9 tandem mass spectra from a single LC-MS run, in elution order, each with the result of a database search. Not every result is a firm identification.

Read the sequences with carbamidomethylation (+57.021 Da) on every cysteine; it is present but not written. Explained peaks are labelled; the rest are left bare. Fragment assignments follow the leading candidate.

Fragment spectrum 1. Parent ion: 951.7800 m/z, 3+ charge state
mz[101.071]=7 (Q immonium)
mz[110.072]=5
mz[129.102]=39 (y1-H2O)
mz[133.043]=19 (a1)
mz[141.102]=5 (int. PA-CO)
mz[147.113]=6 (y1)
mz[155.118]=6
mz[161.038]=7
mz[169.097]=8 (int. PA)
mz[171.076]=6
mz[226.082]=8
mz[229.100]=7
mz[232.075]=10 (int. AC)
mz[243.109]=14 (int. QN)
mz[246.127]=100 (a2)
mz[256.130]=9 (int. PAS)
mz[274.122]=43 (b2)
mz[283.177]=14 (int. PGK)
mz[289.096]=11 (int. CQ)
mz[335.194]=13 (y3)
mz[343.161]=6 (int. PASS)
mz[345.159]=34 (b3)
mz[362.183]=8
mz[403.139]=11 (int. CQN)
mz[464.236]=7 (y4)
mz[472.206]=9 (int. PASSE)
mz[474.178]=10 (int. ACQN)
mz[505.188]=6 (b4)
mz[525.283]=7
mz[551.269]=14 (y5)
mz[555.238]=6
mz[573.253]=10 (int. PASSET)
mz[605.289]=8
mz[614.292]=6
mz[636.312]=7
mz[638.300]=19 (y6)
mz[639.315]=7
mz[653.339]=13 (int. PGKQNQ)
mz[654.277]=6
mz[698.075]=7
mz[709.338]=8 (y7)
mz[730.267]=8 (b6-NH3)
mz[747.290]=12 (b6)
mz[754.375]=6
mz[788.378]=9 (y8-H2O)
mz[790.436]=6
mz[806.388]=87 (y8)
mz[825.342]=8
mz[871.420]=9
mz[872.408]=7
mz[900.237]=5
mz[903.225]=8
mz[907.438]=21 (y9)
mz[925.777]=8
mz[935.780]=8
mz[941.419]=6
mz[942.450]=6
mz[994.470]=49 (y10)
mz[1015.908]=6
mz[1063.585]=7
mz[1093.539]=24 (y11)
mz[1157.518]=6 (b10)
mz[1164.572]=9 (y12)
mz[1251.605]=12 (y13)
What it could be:
- CIACQNPGKQNQTTSAVSTPASSETSK isolated at M+1, 90%
Formula: C113H190N36O46S2 | Order not shown by the fragments: C1-I2, Q5-N6, P7-Q10, N11-T14, T25-S26

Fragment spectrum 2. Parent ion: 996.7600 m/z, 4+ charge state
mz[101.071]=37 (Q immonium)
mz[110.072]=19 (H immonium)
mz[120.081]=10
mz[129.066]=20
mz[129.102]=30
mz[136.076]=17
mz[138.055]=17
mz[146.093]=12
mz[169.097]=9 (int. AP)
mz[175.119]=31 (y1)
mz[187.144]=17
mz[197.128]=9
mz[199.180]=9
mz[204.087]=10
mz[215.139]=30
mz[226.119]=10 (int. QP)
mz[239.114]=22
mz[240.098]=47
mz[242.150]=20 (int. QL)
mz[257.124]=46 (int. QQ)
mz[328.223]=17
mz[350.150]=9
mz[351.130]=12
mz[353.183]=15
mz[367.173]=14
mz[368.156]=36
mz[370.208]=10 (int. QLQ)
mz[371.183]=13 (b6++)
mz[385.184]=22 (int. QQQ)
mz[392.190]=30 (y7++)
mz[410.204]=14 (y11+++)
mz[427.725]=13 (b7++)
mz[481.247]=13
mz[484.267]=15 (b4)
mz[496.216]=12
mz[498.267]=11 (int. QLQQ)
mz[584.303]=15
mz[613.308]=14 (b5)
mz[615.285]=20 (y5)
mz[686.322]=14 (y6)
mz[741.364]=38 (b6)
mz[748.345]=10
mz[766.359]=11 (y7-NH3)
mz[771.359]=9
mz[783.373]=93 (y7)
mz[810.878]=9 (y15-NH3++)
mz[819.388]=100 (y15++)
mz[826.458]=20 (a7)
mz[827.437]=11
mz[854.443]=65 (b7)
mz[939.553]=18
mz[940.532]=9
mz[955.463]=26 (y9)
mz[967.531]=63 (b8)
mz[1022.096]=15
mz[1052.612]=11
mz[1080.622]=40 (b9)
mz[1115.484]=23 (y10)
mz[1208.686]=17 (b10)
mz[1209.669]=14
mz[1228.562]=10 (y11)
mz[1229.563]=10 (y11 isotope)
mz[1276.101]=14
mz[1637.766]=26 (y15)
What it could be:
- RAQQEQLLLQKQLQQQQQQPPSQLCTAPASSHER isolated at M+1, 15%
- RAQQEQLLLQKQ(+0.98)LQQQQQQPPSQLCTAPASSHER, 10%
- RAQQEQLLLQKQLQ(+0.98)QQQQQPPSQLCTAPASSHER, 10%
- RAQQEQLLLQKQLQQQQQQ(+0.98)PPSQLCTAPASSHER, 10%

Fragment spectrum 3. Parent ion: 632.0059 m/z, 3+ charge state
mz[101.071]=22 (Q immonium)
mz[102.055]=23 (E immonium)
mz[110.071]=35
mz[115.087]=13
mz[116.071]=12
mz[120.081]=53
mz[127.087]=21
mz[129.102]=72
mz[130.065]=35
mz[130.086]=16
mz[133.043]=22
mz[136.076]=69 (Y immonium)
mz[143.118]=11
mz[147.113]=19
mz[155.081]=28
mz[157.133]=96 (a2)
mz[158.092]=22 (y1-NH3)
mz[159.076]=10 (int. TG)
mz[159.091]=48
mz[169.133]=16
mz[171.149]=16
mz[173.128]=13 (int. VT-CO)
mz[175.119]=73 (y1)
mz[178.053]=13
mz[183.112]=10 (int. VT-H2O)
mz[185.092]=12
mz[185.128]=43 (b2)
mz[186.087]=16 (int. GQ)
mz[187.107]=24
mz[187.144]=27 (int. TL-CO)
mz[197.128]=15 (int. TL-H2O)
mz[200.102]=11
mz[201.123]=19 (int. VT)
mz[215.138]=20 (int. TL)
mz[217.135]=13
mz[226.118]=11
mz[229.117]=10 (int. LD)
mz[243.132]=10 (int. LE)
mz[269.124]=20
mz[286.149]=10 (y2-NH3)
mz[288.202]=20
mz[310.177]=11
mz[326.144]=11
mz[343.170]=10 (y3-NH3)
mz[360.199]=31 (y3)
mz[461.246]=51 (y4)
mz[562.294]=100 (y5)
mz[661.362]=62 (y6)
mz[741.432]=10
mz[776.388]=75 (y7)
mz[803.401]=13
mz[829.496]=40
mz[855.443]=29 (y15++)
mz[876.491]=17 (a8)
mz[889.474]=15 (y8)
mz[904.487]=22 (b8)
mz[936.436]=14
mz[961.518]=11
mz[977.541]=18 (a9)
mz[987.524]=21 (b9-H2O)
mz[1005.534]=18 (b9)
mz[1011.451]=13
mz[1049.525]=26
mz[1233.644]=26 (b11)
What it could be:
- ALLERTGYTLDVTTGQR, 99%
Formula: C81H136N24O28 | Precursor mass error: +0.1 ppm | Order not shown by the fragments: A1-L2, L3-Y8, G15-Q16

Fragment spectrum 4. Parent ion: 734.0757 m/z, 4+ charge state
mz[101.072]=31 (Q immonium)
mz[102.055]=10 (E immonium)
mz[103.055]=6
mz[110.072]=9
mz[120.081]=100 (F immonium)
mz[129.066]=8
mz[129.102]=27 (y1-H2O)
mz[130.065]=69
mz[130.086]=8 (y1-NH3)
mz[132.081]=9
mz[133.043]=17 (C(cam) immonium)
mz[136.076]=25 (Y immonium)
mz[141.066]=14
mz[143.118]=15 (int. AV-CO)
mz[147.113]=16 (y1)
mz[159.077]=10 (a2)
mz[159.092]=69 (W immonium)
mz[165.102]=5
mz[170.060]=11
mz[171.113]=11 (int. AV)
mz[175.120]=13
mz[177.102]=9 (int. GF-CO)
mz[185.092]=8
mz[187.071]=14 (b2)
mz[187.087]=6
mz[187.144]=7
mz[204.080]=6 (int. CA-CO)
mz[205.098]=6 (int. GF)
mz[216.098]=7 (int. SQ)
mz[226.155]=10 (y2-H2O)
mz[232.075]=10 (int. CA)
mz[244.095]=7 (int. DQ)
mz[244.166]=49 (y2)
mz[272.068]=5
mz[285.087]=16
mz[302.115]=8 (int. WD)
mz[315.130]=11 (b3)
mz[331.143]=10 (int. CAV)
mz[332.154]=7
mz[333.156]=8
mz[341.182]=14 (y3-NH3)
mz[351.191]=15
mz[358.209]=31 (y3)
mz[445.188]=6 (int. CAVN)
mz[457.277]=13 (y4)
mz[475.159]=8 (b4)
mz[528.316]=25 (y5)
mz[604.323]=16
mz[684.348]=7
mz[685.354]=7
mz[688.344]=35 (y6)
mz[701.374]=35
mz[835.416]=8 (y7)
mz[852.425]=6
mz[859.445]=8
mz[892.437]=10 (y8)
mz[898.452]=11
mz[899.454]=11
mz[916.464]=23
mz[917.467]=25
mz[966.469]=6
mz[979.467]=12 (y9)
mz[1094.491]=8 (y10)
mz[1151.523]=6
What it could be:
- ADQCYEDVRVSQTTWDSGFCAVNPK, 99%
Formula: C124H185N35O44S2 | Precursor mass error: -0.7 ppm | Order not shown by the fragments: A1-D2, Y5-W15

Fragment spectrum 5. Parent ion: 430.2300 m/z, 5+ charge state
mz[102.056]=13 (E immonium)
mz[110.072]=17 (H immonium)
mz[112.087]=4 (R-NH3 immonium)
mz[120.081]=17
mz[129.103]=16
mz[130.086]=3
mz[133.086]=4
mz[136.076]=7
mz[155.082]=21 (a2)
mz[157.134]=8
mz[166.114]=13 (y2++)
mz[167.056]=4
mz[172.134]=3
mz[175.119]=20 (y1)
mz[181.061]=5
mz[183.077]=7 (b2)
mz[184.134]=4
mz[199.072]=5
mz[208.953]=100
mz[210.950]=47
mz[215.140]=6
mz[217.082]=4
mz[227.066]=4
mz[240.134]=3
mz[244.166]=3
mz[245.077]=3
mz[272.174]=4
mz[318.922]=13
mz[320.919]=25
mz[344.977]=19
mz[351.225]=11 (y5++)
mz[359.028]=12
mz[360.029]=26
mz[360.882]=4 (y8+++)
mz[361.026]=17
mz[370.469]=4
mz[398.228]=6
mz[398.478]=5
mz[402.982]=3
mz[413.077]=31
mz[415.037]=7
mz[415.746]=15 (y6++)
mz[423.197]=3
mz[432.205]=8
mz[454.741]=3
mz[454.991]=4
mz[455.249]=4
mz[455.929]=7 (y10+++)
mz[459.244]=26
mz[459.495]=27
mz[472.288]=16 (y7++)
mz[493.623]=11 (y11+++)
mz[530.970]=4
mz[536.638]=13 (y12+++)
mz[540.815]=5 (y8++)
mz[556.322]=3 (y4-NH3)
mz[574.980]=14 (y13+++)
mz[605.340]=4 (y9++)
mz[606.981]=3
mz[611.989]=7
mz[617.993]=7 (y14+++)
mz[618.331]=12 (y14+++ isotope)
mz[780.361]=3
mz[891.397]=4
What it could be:
- (-17.03)-QAIEDELREHIEKLERR, 99%
Formula: C91H151N29O31 | Precursor mass error: +0.3 ppm | Order not shown by the fragments: Q1-A2, K13-E15

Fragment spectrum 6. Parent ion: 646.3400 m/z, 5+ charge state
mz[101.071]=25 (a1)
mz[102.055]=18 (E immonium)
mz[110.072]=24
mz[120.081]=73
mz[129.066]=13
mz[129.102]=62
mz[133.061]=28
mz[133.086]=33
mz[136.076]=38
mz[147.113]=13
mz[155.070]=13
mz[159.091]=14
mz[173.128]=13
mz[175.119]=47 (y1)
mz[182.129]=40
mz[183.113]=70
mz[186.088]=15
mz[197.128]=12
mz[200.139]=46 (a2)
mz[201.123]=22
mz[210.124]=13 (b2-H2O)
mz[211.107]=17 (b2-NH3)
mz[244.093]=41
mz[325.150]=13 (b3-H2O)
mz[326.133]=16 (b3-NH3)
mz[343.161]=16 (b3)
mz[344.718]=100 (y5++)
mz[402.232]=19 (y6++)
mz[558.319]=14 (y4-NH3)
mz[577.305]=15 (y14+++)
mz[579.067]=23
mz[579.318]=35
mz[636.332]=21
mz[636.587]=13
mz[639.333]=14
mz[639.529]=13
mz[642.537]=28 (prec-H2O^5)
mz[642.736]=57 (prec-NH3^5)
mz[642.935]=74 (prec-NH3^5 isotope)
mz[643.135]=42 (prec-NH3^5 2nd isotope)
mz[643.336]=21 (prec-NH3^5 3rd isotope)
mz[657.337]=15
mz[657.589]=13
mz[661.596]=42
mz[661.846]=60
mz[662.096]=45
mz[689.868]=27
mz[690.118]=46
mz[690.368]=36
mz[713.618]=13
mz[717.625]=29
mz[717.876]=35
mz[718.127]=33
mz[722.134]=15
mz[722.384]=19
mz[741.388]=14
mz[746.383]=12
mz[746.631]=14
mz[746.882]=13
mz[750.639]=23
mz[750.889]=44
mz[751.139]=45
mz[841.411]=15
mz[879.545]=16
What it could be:
- QVDQLTNDKARVEVERDNLAEDIMRLR isolated at M+1, 60%

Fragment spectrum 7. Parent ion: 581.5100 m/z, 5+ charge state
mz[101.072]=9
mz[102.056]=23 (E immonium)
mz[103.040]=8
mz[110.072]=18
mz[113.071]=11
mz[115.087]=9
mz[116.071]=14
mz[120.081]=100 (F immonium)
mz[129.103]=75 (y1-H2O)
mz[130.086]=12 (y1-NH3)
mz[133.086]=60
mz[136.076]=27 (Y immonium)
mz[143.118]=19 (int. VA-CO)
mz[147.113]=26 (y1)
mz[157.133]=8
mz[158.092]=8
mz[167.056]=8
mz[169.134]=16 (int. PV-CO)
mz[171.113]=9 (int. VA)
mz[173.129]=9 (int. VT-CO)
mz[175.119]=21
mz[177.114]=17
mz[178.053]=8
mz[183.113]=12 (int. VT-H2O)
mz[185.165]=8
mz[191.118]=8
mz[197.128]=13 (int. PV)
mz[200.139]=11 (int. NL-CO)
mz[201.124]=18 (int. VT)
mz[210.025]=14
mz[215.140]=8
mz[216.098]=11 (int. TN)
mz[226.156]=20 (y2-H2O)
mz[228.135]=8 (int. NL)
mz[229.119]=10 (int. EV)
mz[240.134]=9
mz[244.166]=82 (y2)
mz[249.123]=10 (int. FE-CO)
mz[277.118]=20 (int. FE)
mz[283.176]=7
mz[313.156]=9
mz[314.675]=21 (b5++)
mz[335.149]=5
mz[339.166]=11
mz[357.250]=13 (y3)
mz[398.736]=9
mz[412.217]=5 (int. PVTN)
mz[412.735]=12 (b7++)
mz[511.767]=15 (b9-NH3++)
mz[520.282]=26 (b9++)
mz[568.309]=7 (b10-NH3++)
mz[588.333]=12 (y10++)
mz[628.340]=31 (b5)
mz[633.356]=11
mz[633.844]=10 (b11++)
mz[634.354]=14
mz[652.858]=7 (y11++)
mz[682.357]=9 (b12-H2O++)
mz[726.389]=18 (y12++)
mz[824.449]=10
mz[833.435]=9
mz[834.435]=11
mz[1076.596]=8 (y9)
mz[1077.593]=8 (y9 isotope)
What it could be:
- LRKDDPVTNLNN(+0.98)AFEVAEKYLDIPK, 70%
- LRKDDPVTNLNNAFEVAEKYLDIPK isolated at M+1, 10%
- LRKDDPVTNLN(+0.98)NAFEVAEKYLDIPK, 5%

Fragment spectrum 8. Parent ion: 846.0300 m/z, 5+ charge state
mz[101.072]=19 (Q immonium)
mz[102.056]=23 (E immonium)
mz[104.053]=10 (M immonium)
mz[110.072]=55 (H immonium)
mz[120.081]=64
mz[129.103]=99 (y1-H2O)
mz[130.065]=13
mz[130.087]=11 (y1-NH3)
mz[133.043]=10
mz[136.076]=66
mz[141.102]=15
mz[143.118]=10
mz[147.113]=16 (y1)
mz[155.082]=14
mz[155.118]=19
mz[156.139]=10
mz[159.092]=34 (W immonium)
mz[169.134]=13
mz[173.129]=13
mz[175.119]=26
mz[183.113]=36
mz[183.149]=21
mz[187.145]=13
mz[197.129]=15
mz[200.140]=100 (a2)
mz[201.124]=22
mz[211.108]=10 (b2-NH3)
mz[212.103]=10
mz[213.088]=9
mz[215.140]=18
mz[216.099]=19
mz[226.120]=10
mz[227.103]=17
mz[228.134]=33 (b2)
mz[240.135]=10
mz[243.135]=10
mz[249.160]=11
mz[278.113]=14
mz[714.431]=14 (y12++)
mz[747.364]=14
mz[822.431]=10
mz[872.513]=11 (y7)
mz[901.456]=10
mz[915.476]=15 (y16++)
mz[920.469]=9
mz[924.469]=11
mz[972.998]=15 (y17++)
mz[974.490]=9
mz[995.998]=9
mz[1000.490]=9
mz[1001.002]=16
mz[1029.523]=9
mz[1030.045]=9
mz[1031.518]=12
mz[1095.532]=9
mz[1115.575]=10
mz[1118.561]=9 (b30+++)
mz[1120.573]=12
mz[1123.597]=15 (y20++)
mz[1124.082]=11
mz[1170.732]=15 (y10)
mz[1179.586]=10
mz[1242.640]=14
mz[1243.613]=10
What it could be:
- NLSQILSDREEIAHNMQSTLDDATDAWGIKVERVEIK isolated at M+1, 50%

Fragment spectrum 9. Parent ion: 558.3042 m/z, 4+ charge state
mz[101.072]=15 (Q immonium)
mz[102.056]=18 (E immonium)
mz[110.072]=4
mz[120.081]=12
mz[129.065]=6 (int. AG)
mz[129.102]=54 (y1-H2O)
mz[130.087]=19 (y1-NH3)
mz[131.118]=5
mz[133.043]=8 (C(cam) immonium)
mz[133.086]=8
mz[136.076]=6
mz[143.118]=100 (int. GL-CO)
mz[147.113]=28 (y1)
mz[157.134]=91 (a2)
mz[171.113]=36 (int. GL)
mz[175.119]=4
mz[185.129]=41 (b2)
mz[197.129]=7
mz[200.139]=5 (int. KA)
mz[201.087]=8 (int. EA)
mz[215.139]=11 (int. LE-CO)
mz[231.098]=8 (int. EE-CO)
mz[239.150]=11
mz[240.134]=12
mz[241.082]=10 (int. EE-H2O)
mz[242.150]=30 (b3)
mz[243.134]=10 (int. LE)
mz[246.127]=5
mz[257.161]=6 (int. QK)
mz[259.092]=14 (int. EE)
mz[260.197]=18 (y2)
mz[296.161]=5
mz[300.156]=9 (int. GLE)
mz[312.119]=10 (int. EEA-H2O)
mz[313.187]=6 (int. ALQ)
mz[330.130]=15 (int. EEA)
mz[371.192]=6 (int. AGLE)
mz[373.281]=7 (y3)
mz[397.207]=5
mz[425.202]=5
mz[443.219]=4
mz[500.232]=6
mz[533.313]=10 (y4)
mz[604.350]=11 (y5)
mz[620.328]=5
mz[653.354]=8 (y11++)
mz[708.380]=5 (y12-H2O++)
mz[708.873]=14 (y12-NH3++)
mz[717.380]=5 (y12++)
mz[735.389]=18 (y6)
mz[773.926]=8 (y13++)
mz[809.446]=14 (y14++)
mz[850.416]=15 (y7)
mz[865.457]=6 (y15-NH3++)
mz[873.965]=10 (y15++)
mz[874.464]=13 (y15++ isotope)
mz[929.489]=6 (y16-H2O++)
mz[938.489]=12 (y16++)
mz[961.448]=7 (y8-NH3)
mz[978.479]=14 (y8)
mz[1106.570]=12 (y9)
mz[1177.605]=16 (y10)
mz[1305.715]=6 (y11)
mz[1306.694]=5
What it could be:
- LAGLEEALQKAKQDMACLLK, 98%
Formula: C96H168N26O30S2 | Precursor mass error: +0.7 ppm | Order not shown by the fragments: L1-A2

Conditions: Species: Homo sapiens. Sample conditions: material: peripheral blood mononuclear cells; treatment: untreated control; extract: nuclear proteins; method: Q Exactive LC-MS/MS. The peptides come from proteins digested with trypsin. MS/MS fragmentation: HCD.